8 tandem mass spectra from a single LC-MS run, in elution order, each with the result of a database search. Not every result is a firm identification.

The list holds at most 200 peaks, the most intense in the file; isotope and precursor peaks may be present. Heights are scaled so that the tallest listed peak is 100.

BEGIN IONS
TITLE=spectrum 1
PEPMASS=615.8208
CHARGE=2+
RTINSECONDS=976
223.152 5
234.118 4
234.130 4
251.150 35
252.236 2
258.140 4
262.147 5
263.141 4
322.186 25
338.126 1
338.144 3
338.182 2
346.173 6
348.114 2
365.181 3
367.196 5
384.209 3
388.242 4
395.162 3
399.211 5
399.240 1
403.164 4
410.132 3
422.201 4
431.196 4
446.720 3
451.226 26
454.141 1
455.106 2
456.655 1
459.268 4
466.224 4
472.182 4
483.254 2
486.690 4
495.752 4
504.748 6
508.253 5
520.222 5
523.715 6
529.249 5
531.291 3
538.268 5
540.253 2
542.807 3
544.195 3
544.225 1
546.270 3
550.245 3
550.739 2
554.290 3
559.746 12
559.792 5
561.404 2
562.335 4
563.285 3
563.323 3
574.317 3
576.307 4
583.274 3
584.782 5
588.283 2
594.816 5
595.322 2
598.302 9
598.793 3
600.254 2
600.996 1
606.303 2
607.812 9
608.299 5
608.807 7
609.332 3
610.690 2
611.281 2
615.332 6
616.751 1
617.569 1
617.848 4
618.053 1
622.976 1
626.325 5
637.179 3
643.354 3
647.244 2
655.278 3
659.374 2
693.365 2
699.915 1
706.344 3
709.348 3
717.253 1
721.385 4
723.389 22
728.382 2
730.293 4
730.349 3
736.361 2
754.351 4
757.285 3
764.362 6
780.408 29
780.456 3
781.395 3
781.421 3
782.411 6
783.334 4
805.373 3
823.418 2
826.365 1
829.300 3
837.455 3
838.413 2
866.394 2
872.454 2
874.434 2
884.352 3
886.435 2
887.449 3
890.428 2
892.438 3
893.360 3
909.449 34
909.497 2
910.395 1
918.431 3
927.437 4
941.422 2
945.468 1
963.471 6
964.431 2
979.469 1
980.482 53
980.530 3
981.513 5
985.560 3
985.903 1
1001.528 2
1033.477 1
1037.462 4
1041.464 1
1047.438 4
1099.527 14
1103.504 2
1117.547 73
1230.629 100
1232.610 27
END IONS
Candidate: LHAEGPNLHSR
Conf.: 0.99
Peak annotations: 1230.63: precursor, 1117.55: y10, 980.48: y9, 251.15: b2, 909.45: y8, 780.41: y7, 451.23: b4, 322.19: b3, 723.39: y6, 1099.53: y10-H2O, 963.47: y9-NH3, 223.15: a2, 508.25: b5, 399.21: y3, 626.33: y5, 262.15: y2, 395.16: internal HAEG, 338.14: internal HAE, 446.72: y8-NH3++, 892.44: y8-NH3, 338.18: internal LHS

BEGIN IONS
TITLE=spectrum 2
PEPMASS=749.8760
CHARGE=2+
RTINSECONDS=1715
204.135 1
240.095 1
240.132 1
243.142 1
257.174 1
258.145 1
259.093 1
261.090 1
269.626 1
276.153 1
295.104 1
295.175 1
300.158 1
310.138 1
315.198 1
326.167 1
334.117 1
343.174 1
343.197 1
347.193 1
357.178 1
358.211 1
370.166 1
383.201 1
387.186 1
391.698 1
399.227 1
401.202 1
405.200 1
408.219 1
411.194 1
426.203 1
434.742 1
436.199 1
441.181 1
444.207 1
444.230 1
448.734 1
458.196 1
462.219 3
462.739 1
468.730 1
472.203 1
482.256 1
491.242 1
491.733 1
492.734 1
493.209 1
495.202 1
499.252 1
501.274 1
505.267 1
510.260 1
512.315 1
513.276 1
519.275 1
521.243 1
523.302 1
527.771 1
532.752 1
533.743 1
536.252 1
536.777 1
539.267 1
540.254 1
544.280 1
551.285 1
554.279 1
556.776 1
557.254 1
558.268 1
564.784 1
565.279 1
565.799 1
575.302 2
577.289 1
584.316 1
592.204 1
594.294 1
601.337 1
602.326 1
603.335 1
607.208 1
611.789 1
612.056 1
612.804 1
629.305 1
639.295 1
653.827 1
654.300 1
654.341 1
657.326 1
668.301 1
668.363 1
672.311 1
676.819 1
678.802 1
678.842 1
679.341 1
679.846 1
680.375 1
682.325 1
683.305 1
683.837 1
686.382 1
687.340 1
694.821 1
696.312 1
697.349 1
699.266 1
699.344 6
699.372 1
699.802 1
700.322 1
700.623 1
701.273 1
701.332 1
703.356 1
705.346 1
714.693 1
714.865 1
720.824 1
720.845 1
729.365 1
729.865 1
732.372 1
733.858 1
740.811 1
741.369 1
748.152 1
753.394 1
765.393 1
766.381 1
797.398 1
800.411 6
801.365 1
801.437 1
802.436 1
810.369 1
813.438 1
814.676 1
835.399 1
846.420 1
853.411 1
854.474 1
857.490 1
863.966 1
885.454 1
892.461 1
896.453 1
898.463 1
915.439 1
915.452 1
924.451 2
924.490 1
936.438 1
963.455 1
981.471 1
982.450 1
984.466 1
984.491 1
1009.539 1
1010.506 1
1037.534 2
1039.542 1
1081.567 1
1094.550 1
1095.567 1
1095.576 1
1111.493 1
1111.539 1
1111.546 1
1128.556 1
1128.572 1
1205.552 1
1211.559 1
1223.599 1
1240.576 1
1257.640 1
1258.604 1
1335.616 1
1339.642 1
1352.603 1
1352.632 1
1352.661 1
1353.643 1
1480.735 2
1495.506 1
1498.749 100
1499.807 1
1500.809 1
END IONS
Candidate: AAVEGRDPQIGEEK
Conf.: 0.90
Peak annotations: 1498.75: precursor, 800.41: y7, 699.34: b7, 462.22: y4, 575.30: y5, 1037.53: b10, 924.45: b9, 741.37: precursor-NH3++, 1223.60: b12, 1009.54: a10, 564.78: y10++, 405.20: y3, 276.15: y2, 1353.64: b13 13C, 584.32: b6, 629.31: y11++, 678.84: y12++, 896.45: a9, 1339.64: y12-NH3, 387.19: y3-H2O, 519.28: b10++, 1352.63: b13, 258.15: y2-H2O, 444.21: y4-H2O, 676.82: b13++, 679.34: y12++ 13C, 915.44: y8, 1094.55: b11, 1128.56: y10, 539.27: b11-NH3++, 703.36: y6, 705.35: y13-H2O++, 1335.62: b13-NH3, 1111.54: y10-NH3, 1240.58: y11-NH3

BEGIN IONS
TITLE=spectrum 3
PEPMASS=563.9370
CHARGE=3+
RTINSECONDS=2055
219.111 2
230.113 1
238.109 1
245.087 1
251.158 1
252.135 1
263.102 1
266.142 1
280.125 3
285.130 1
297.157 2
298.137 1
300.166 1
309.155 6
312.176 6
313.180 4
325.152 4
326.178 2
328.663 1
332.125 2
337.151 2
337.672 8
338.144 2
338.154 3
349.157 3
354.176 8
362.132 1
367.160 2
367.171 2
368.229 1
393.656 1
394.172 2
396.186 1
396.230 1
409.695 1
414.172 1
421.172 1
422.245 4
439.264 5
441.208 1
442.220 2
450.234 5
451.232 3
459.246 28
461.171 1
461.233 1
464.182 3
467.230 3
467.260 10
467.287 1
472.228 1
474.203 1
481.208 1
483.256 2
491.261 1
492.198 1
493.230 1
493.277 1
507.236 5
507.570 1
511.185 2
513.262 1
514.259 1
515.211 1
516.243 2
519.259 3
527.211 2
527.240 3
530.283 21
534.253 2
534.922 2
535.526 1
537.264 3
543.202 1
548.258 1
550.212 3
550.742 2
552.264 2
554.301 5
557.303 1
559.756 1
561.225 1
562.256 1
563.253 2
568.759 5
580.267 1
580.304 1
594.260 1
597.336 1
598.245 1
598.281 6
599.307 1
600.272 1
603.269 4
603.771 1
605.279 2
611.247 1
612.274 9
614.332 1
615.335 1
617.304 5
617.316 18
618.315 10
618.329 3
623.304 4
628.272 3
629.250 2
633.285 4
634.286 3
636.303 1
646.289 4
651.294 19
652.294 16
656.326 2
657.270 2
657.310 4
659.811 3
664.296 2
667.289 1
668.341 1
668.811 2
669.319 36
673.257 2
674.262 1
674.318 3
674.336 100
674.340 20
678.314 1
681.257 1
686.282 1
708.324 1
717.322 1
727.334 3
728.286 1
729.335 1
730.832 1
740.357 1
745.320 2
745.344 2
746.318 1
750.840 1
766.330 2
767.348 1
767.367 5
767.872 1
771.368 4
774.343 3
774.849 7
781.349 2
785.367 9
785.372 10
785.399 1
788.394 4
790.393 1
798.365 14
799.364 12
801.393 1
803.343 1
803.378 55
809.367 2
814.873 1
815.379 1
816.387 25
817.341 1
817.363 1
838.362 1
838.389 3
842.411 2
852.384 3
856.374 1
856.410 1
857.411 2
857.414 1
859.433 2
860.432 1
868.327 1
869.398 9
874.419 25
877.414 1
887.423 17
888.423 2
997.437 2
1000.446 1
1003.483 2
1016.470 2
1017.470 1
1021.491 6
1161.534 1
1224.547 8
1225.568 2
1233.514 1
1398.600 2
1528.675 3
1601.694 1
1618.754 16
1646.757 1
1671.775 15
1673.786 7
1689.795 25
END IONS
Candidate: AVS(-h2o)NLSDFAEGSAFHR
Conf.: 0.85
Peak annotations: 674.34: y6, 803.38: y7, 669.32: b7, 459.25: y3, 874.42: y8, 1689.80: precursor, 816.39: b8, 530.28: y4, 617.32: y5, 887.42: b9, 1618.75: y15, 467.26: b5, 618.32: y5 13C, 785.37: y7-H2O, 612.27: y11++, 337.67: y6++, 354.18: b4, 1021.49: y9, 312.18: y2, 439.26: a5, 507.24: y14+++, 568.76: y10++, 450.23: b5-NH3, 603.27: y11-H2O++, 657.31: y6-NH3, 788.39: a8, 659.81: y12-H2O++, 537.26: b6-NH3, 656.33: y6-H2O, 337.15: b4-NH3, 668.81: y12++, 1003.48: y9-H2O, 297.16: internal S(-h2o)NL, 442.22: y3-NH3, 888.42: b9 13C, 1016.47: b10, 859.43: a9, 219.11: internal FA, 856.41: y8-H2O, 857.41: y8-H2O 13C, 513.26: y4-NH3, 860.43: a9 13C, 717.32: y13-NH3++, 599.31: y5-H2O, 559.76: y10-H2O++, 1017.47: b10 13C, 507.57: y14+++ 13C, 421.17: internal SDFA, 263.10: internal DF, 603.77: y11-H2O++ 13C, 328.66: y6-H2O++

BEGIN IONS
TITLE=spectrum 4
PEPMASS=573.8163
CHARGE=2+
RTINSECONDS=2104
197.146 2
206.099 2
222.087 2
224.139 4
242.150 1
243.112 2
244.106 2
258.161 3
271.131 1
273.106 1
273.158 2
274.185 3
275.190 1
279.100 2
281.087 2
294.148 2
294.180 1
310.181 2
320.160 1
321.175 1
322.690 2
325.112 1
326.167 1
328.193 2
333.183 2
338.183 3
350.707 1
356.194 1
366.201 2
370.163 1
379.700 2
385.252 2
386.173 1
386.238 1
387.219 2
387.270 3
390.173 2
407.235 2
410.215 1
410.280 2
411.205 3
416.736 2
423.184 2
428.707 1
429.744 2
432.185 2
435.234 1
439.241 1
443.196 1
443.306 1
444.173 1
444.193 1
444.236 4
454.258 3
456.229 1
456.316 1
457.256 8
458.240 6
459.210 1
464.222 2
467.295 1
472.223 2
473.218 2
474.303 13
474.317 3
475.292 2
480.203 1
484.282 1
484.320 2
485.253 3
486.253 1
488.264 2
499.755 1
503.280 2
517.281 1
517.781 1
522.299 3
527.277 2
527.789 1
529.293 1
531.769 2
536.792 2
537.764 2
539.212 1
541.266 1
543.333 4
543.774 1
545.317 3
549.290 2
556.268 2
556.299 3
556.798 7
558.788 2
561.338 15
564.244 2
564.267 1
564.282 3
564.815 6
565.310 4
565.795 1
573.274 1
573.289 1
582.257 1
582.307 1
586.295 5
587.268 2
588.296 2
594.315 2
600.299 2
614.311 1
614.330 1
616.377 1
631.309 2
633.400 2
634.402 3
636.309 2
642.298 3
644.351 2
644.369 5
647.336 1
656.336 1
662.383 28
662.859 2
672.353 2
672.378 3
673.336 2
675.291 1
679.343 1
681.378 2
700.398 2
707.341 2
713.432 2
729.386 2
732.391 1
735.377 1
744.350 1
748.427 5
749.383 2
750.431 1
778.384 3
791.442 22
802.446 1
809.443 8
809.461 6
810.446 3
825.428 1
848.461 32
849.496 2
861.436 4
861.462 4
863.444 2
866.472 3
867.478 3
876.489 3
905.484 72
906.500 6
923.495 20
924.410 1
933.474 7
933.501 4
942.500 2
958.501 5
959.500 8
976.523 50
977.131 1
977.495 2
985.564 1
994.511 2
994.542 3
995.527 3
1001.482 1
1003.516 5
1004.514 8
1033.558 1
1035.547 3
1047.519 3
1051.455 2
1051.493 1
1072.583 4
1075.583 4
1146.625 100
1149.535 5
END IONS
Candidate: not identified

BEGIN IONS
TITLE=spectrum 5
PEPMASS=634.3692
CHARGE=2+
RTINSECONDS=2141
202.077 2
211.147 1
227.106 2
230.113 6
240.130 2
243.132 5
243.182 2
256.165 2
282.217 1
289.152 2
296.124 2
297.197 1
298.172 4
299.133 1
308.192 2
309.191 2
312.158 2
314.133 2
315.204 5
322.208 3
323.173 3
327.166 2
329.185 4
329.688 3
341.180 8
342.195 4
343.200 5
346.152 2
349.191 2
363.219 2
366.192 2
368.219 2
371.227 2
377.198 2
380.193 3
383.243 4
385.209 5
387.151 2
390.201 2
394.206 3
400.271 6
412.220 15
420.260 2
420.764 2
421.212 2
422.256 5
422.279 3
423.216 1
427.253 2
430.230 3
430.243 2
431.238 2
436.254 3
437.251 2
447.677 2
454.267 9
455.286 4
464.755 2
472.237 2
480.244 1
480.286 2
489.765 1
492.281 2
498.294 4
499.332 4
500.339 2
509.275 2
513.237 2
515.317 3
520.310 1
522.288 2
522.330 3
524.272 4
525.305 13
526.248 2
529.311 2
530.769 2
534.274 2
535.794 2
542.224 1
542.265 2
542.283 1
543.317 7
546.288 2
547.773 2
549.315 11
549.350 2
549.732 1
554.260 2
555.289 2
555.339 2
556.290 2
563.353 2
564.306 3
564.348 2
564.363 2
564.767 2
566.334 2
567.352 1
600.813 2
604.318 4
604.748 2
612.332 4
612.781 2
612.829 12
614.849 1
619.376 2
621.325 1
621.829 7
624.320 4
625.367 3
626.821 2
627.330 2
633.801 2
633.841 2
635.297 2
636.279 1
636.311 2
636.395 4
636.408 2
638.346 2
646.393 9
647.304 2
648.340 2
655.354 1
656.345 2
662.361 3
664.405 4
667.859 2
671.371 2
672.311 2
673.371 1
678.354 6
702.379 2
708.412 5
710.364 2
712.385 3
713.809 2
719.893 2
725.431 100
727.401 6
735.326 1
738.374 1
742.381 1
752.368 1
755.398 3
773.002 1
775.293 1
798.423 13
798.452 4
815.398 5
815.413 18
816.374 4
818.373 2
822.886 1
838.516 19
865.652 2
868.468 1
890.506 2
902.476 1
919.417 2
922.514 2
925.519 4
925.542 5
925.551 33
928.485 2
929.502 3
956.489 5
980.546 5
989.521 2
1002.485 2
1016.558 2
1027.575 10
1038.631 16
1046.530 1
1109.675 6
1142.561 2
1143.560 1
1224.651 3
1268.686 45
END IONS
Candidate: TGALSLPEVPKR
Conf.: 0.99
Peak annotations: 725.43: y6, 838.52: y7, 1038.63: y9, 412.22: b5-H2O, 525.31: b6-H2O, 454.27: y8-H2O++, 543.32: b6, 1109.68: y10, 230.11: b3, 400.27: y3, 343.20: b4, 925.54: y8, 315.20: a4, 708.41: y6-NH3, 499.33: y4, 383.24: y3-NH3, 329.19: internal GALS, 430.23: b5, 515.32: a6, 625.37: precursor-H2O++, 500.34: y4 13C, 555.34: y10++, 363.22: y6++, 868.47: b9

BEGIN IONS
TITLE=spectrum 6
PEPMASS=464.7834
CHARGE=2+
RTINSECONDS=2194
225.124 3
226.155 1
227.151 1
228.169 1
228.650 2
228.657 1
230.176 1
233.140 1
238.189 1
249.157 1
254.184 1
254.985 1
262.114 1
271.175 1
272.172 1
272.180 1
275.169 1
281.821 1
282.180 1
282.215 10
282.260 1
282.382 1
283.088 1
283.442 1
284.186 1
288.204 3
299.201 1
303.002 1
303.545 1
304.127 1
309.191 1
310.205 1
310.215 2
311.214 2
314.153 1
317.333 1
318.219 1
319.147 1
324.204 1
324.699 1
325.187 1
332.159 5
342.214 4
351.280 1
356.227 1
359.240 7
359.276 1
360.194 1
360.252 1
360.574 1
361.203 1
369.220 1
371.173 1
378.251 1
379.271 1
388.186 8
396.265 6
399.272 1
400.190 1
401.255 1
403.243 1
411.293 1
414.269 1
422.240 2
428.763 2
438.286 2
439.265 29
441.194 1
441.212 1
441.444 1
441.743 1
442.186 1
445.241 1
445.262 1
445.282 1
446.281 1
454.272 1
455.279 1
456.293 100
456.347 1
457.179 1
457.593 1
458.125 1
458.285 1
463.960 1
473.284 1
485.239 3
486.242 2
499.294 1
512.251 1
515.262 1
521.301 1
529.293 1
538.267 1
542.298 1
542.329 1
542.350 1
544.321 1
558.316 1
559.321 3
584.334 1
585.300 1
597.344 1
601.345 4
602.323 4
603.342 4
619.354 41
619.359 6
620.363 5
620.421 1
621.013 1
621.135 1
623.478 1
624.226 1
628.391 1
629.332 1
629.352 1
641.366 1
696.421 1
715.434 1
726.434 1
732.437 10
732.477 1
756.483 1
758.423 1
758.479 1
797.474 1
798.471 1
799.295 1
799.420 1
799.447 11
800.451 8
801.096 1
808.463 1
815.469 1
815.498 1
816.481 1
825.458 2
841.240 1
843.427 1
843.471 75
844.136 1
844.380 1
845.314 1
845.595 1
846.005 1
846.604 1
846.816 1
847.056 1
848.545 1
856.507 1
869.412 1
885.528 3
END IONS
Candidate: LT(-h2o)LYPALR
Conf.: 0.90
Peak annotations: 456.29: y4, 619.35: y5, 439.27: y4-NH3, 732.44: y6, 282.22: a3, 359.24: y3, 332.16: internal YPA, 342.21: y3-NH3, 602.32: y5-NH3, 288.20: y2, 310.22: b3, 228.65: y4++, 282.18: internal PAL, 360.19: internal T(-h2o)LY, 815.47: y7, 641.37: b6, 473.28: b4, 797.47: y7-H2O, 271.18: y2-NH3, 798.47: y7-H2O 13C, 445.28: a4

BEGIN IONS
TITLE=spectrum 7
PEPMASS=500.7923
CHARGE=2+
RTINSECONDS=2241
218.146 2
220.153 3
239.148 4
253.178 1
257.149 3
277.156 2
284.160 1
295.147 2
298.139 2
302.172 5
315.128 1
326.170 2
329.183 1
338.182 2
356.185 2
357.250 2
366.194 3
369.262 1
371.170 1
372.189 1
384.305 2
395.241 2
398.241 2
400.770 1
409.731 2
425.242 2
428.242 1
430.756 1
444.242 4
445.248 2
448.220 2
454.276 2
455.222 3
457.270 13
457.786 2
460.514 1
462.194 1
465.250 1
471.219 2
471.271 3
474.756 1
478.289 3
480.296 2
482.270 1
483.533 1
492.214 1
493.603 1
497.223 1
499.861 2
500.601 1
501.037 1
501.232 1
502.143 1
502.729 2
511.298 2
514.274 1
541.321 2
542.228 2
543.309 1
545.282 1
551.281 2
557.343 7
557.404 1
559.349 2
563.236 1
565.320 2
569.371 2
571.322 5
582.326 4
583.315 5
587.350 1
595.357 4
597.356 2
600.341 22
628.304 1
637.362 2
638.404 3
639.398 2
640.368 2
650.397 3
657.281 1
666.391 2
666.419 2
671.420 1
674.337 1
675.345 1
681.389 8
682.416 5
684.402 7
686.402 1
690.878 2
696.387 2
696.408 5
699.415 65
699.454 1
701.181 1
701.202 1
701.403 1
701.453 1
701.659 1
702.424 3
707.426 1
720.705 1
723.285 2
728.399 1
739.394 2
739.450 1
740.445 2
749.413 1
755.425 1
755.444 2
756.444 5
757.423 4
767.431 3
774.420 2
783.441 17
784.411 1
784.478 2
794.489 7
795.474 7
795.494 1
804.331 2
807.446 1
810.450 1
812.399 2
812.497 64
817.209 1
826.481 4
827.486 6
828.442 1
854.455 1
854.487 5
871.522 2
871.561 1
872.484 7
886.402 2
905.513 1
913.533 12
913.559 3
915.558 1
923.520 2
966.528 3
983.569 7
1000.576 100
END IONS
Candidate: STIVRPEAK
Conf.: 0.99
Peak annotations: 1000.58: precursor, 699.42: y6, 812.50: y7, 600.34: y5, 783.44: b7, 457.27: y8++, 557.34: b5, 795.47: y7-NH3, 794.49: y7-H2O, 302.17: b3, 583.32: y5-NH3, 854.49: b8, 444.24: y4, 582.33: y5-H2O, 826.48: a8, 913.56: y8, 755.44: a7, 398.24: y7-NH3++, 298.14: internal PEA, 218.15: y2, 445.25: y4 13C, 637.36: b6-NH3, 284.16: b3-H2O, 482.27: internal VRPE, 329.18: y3-H2O, 369.26: internal IVR, 795.49: y7-H2O 13C

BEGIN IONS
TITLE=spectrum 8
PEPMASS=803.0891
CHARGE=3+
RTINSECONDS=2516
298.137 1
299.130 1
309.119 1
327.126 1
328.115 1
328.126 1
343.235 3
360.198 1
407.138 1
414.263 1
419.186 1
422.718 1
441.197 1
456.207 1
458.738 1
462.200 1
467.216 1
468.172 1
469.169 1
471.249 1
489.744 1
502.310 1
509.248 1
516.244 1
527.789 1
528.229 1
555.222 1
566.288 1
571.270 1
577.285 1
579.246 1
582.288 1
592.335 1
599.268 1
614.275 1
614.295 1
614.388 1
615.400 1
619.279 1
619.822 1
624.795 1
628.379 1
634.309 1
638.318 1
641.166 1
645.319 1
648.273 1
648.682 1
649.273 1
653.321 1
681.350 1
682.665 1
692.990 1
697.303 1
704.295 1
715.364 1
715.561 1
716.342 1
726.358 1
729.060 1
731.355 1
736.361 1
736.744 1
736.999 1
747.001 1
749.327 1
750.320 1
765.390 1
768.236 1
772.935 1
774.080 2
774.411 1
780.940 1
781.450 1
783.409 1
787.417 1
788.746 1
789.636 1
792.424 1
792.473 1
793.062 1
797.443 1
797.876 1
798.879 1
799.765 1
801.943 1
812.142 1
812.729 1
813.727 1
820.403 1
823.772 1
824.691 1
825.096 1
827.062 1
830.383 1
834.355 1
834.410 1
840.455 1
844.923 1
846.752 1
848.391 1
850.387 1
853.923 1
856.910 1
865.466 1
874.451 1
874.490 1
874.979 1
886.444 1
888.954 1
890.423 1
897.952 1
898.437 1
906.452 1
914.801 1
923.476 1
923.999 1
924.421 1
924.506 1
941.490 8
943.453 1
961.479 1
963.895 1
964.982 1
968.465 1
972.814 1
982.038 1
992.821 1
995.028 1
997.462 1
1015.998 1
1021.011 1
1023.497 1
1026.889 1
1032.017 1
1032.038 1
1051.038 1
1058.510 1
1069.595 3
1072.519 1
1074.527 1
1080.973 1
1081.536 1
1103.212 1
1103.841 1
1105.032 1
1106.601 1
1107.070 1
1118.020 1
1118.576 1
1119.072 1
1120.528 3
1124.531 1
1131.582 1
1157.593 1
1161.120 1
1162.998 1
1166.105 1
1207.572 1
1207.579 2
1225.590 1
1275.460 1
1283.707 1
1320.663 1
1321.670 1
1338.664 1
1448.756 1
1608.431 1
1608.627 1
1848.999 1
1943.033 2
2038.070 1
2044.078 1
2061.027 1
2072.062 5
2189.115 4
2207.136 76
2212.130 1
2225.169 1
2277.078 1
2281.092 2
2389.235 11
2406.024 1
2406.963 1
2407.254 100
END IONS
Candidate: SLYTNT(-h2o)WLYTIKPDDISAPVK
Conf.: 0.25
Not ruled out: SLYT(-h2o)NTWLYTIKPDDISAPVK (prob. 0.10)
The fragments leave the site open.
Peak annotations (first sequence): 2407.25: precursor, 2207.14: y19, 941.49: y9, 2189.12: y19-H2O, 1069.60: y10, 343.24: y3, 1943.03: y17, 1207.58: b10-H2O, 774.08: y20+++, 774.41: y20+++ 13C, 1124.53: b9, 1283.71: y12, 961.48: b8, 2044.08: y18, 614.39: y6, 1448.76: b12-H2O, 441.20: internal PDDI, 456.21: internal KPDD, 462.20: internal YTNT(-h2o), 471.25: y9++, 848.39: b7, 599.27: internal PDDISA, 422.72: y8++, 1321.67: b11-H2O 13C, 830.38: b7-H2O, 923.48: y9-H2O, 328.12: internal PDD, 1081.54: b19++, 1225.59: b10, 528.23: internal PDDIS, 1320.66: b11-H2O, 820.40: a7, 1338.66: b11

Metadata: In terms of species, the sample is from Caulobacter vibrioides NA1000. The study examines how Caulobacter vibrioides delivers copper to its aa3-type and cbb3-type cytochrome c oxidases, including the roles of the FixI ATPase, the PccA chaperone, CtaG and the outer membrane receptor TccA. Label-free proteomics compared whole-cell proteomes of wild type and Cu-trafficking or oxidase mutants, and of cells grown aerobically or microaerobically in PYE medium. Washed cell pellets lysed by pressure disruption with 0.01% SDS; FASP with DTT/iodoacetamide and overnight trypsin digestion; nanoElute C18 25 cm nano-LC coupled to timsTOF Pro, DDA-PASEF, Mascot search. Sample details: strain: NA1000; material: whole cells. Protein digestion was performed with trypsin. The peptides were measured on timsTOF Pro.